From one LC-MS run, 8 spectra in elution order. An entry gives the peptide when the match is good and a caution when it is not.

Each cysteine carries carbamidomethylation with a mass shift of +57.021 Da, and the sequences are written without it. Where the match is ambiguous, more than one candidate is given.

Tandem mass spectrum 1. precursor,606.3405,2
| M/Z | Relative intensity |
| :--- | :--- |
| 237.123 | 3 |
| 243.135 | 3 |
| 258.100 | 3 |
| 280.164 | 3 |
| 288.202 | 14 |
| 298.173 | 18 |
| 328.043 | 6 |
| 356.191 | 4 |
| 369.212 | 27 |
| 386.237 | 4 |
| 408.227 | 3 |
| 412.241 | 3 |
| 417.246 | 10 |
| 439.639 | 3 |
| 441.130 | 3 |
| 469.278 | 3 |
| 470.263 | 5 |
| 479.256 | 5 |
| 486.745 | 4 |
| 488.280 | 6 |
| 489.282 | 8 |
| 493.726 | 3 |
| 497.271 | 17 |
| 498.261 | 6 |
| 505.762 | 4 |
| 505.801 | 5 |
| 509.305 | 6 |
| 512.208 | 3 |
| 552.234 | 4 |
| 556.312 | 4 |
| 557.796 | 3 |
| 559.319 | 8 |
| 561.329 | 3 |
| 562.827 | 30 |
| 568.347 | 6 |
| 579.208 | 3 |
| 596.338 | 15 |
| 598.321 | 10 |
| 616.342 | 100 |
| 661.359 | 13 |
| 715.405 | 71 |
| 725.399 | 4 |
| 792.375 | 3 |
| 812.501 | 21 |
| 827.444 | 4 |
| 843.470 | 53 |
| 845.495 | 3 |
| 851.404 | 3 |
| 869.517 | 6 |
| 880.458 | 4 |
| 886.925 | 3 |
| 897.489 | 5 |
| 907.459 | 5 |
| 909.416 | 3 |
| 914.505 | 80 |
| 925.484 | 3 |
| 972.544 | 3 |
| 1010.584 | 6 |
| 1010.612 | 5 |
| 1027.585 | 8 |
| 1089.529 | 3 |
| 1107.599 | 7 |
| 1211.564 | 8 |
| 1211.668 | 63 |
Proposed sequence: SPIAQVGAAELR
Assignment confidence: 99%
Also possible: none in contention
Matched peaks: 616.342 -> y6, 914.505 -> y9, 715.405 -> y7, 1211.668 -> precursor, 843.470 -> y8, 562.827 -> y11++, 369.212 -> b4, 298.173 -> b3, 497.271 -> b5, 596.338 -> b6, 288.202 -> y2, 598.321 -> y6-H2O, 417.246 -> y3, 1027.585 -> y10, 559.319 -> y5, 1107.599 -> y11-NH3, 509.305 -> internal PIAQV, 488.280 -> y4, 568.347 -> a6, 479.256 -> b5-H2O, 897.489 -> y9-NH3, 907.459 -> b10-NH3, 356.191 -> internal AQVG, 469.278 -> a5, 280.164 -> b3-H2O, 243.135 -> internal EL

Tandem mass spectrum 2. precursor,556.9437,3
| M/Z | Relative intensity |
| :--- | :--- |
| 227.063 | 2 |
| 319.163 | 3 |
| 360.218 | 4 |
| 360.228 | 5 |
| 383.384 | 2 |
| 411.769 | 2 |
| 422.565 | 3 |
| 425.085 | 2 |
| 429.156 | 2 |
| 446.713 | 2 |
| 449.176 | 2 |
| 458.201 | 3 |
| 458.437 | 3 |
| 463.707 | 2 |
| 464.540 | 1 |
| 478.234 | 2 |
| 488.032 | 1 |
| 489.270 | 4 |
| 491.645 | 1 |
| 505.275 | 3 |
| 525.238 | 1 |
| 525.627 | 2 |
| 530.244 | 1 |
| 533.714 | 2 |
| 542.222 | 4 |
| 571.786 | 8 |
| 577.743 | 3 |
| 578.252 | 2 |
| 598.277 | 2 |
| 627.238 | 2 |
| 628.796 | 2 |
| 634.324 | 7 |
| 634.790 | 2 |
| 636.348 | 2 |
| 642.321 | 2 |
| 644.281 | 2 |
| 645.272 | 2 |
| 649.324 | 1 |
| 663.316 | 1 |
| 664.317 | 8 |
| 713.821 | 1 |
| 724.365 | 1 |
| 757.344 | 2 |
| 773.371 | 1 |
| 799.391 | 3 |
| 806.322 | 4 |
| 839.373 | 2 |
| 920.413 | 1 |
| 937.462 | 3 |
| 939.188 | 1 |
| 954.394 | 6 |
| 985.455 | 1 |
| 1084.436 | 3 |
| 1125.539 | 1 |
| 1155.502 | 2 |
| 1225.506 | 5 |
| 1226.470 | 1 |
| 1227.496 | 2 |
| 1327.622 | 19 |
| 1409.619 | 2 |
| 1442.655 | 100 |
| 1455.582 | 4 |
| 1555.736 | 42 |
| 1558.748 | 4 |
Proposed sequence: IIDADRADYFEAAAK
Assignment confidence: 99%
Also possible: none in contention
Matched peaks: 1442.655 -> y13, 1555.736 -> y14, 1327.622 -> y12, 664.317 -> y12++, 360.228 -> y4, 489.270 -> y5, 458.201 -> internal DADR, 799.391 -> y7, 628.796 -> y11++, 985.455 -> y9

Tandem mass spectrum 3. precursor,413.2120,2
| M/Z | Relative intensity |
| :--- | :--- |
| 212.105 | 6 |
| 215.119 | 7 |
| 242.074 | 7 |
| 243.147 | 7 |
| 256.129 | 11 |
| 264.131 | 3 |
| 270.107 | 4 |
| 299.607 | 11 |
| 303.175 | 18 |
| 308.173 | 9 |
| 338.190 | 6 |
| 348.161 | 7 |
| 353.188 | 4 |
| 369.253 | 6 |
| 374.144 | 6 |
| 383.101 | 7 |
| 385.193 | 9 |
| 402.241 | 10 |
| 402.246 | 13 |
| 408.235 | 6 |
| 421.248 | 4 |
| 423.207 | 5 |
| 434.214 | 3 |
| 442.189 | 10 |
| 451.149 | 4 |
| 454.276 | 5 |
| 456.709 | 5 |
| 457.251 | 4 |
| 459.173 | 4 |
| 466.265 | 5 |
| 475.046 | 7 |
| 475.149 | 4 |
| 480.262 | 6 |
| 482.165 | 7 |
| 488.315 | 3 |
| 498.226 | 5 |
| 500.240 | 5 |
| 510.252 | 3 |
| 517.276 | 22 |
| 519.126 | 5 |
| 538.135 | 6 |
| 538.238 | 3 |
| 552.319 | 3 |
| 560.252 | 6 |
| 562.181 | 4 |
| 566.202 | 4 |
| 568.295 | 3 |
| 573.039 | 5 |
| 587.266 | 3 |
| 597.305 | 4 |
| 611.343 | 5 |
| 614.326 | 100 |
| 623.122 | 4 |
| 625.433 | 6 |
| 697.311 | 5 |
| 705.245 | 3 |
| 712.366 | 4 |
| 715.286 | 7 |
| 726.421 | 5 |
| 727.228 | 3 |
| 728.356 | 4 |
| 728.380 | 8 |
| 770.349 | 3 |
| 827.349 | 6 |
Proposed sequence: PNPDVAGR
Assignment confidence: 99%
Also possible: none in contention
Matched peaks: 614.326 -> y6, 517.276 -> y5, 303.175 -> y3, 402.246 -> y4, 728.380 -> y7, 212.105 -> b2, 500.240 -> y5-NH3, 597.305 -> y6-NH3

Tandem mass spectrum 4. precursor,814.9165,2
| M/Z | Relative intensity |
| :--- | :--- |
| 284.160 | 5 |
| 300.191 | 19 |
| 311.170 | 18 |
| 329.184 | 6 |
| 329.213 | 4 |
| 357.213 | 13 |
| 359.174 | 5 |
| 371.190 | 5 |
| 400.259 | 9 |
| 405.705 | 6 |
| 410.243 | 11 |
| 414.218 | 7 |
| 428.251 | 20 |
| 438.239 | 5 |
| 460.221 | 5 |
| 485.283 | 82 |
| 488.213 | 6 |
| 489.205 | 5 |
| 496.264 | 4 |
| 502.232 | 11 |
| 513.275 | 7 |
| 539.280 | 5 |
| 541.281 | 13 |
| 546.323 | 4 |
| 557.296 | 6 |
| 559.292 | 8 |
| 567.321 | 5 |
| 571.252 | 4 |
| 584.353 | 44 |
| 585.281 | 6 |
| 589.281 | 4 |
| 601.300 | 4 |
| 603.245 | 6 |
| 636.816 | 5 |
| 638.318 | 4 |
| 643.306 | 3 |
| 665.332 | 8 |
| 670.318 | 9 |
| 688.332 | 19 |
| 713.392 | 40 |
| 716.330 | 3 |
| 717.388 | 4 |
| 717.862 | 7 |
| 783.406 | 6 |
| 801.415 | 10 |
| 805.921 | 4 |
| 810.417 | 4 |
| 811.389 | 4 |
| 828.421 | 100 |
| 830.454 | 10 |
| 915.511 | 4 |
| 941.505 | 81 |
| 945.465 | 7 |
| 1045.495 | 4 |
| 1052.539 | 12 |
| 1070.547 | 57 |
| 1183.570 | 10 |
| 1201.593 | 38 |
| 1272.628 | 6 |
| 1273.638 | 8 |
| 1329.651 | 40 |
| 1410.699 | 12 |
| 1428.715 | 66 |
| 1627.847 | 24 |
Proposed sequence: TVVGAMELDEVLS(-h2o)QR
Assignment confidence: 85%
Also possible: none in contention
Matched peaks: 828.421 -> y7, 485.283 -> y4, 941.505 -> y8, 1428.715 -> y13, 1070.547 -> y9, 584.353 -> y5, 1329.651 -> y12, 713.392 -> y6, 1201.593 -> y10, 428.251 -> b5, 300.191 -> b3, 688.332 -> b7, 311.170 -> internal LS(-h2o)Q, 357.213 -> b4, 541.281 -> b6-H2O, 1052.539 -> y9-H2O, 1410.699 -> y13-H2O, 410.243 -> b5-H2O, 801.415 -> b8, 1183.570 -> y10-H2O, 670.318 -> b7-H2O, 1273.638 -> y11 isotope, 559.292 -> b6, 665.332 -> y12++, 783.406 -> b8-H2O, 1272.628 -> y11, 405.705 -> y7-H2O++, 567.321 -> y5-NH3, 489.205 -> internal MELD, 359.174 -> internal VGAM, 636.816 -> y11++, 811.389 -> y7-NH3, 601.300 -> y10++, 810.417 -> y7-H2O, 1045.495 -> b10, 805.921 -> precursor-H2O++

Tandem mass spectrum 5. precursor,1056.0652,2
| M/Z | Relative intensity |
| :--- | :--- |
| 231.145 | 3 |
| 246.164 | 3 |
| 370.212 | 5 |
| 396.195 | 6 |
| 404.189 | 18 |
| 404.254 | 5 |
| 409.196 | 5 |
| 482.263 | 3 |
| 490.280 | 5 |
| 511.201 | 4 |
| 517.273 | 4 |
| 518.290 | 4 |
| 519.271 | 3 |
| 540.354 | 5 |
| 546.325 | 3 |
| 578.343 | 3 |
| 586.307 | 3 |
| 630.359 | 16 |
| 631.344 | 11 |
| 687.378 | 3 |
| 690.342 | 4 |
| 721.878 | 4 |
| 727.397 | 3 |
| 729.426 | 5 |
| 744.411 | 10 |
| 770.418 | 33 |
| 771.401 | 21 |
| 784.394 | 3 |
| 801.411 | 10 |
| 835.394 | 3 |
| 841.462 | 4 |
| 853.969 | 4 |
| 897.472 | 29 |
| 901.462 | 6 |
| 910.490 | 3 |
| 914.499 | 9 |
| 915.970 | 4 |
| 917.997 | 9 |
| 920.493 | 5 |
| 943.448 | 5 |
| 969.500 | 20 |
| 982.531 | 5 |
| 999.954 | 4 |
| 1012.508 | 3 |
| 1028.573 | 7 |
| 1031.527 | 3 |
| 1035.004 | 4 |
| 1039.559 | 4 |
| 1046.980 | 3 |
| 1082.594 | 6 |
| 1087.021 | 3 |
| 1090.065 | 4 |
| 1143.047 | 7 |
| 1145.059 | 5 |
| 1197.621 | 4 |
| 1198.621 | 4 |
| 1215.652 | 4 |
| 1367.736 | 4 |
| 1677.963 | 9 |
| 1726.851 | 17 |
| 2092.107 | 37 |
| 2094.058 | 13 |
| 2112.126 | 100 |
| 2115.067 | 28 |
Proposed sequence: FQQLLNGLN(deam)IAQPENAIAR
Assignment confidence: 99%
Also possible: none in contention
Matched peaks: 770.418 -> y7, 897.472 -> b8-NH3, 969.500 -> y9, 404.189 -> b3, 630.359 -> b5, 744.411 -> b6, 801.411 -> b7, 914.499 -> b8, 1082.594 -> y10, 982.531 -> y18++, 1197.621 -> y11, 1198.621 -> y11 isotope, 1367.736 -> y13, 517.273 -> b4, 784.394 -> b7-NH3, 1012.508 -> b9-NH3

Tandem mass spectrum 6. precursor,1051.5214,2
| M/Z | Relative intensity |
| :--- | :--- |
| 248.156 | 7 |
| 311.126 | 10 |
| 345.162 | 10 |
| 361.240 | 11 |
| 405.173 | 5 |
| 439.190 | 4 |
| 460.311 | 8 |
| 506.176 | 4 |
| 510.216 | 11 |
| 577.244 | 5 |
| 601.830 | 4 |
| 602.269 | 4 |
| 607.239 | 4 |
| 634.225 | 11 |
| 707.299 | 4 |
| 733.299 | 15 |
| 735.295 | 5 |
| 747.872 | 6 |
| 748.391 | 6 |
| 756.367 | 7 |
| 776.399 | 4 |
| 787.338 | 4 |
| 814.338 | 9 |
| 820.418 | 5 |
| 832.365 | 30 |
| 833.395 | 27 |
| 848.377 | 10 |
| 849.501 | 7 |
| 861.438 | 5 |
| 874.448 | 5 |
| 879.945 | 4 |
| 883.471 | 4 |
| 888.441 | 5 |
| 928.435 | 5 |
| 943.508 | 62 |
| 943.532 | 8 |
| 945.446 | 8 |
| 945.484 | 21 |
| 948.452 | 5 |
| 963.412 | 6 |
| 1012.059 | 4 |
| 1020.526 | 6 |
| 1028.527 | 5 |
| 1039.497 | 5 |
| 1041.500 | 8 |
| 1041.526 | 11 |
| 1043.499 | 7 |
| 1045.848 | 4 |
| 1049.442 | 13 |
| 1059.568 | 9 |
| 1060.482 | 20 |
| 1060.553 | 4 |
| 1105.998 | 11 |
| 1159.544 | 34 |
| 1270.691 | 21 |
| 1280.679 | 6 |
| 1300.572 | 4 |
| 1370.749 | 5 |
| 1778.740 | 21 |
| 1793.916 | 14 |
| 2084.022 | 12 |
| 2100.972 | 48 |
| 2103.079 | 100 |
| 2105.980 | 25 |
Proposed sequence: VNMMEQVLDVPQQ(deam)EVITK
Assignment confidence: 50%
Also possible: VNMMEQVLDVPQ(deam)QEVITK 45%
Matched peaks (top candidate): 943.508 -> y8, 1159.544 -> b10, 832.365 -> b7, 1270.691 -> y11, 1060.482 -> b9, 733.299 -> b6, 361.240 -> y3, 345.162 -> b3, 460.311 -> y4, 945.446 -> b8, 248.156 -> y2, 928.435 -> b8-NH3, 506.176 -> internal NMME

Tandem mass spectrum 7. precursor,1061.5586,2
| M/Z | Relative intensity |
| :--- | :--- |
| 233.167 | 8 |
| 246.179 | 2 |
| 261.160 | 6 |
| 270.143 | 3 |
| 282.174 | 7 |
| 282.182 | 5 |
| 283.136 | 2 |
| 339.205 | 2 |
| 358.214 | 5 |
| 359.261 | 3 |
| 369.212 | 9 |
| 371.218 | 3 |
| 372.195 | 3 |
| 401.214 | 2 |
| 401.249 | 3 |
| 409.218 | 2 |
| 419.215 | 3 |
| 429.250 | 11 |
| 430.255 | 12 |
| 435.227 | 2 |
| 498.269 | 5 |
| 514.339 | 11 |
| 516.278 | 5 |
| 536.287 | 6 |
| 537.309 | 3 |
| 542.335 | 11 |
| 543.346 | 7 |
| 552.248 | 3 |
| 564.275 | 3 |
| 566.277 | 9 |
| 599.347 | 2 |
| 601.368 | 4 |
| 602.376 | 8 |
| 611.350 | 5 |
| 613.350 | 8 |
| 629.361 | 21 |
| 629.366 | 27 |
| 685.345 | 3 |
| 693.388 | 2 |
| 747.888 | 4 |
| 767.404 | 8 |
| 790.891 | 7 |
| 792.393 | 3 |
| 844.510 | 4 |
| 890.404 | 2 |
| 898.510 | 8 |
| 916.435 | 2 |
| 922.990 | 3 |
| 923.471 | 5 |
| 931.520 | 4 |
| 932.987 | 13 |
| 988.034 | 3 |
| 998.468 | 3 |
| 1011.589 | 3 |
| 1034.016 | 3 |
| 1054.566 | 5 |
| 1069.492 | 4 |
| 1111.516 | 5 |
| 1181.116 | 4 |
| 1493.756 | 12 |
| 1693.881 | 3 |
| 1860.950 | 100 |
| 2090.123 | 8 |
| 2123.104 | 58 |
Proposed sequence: no confident match

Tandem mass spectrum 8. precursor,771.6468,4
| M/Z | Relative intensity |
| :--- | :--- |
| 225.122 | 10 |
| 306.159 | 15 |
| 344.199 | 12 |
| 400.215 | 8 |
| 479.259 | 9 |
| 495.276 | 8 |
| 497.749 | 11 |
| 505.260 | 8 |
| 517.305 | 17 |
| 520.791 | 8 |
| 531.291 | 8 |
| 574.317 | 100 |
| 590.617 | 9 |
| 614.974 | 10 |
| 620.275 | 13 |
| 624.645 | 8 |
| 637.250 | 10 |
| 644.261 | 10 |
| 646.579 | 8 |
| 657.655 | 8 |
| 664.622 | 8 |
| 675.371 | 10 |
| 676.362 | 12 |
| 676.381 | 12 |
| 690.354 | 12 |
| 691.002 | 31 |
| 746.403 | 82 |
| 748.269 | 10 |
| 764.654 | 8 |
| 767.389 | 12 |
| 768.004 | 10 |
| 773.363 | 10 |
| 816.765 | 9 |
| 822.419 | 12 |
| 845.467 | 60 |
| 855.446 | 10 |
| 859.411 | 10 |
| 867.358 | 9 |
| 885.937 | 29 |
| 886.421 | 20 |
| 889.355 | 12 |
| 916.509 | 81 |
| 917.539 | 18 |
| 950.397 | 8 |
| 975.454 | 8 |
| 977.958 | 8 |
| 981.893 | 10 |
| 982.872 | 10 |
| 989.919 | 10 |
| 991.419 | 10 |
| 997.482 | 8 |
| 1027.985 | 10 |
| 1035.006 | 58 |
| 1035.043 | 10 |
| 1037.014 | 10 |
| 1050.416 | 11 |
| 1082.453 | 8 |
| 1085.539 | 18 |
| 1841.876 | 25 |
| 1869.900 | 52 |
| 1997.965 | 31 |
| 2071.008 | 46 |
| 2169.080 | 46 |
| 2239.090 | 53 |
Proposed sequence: LDPPLHEFLPHTEEDVQAVAVATGLDAAK
Assignment confidence: 90%
Also possible: none in contention
Matched peaks: 574.317 -> y6, 746.403 -> y8, 916.509 -> y10, 845.467 -> y9, 1035.006 -> b18++, 2239.090 -> b20, 1869.900 -> b16, 1997.965 -> b17, 885.937 -> b15++, 517.305 -> y5, 690.354 -> b12-H2O++, 767.389 -> precursor-NH3++++, 675.371 -> y7

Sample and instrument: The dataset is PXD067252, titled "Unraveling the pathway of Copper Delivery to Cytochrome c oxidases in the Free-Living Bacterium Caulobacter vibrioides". Biological source: Caulobacter vibrioides NA1000. Recorded for this sample: strain: NA1000; material: whole cells. Digestion protease: trypsin. Instrument: timsTOF Pro.